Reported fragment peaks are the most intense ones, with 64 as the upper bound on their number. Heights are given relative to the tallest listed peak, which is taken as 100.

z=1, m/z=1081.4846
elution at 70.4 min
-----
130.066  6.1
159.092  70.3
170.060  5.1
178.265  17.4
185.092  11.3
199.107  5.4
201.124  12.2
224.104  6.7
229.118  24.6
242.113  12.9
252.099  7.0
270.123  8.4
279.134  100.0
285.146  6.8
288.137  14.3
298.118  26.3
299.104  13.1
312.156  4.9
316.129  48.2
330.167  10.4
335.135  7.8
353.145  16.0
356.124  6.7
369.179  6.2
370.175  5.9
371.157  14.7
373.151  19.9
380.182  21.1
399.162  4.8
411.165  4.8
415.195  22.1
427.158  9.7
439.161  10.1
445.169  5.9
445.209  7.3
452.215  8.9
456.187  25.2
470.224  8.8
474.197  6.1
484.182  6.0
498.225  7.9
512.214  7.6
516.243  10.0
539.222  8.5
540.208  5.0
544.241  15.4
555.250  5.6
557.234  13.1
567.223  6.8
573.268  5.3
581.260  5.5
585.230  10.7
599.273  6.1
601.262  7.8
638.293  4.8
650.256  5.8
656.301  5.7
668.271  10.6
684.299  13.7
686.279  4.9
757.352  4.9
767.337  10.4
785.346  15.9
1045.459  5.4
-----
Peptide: VEWEGTTPY
Reliability: firm
Modified residues: none
Chemical formula: C50H68N10O17
Mass error: +0.9 ppm
Intensity explained: 42%
Species: Homo sapiens
Residues the ladder does not order: V1-E2, P8-Y9
Annotated peaks: y(2) (279.134); imm W (159.092); b(2) (229.118); b(3) (415.195); y(3) (380.182); WEG internal (373.151); b(7)-H2O (785.346); b(4) (544.241); b(6)-H2O (684.299); a(2) (201.124); a(4) (516.243); b(5) (601.262); WEGT internal (474.197); EWE internal (445.169); a(5) (573.268)

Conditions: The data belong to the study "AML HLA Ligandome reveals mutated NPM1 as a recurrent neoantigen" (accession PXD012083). The sample under study is from Homo sapiens. Sample conditions: clinical group: acute myeloid leukemia; extract: HLA-bound peptides (immunoprecipitation). No enzymatic digestion preceded the measurement of these peptides. The fragments were produced by HCD.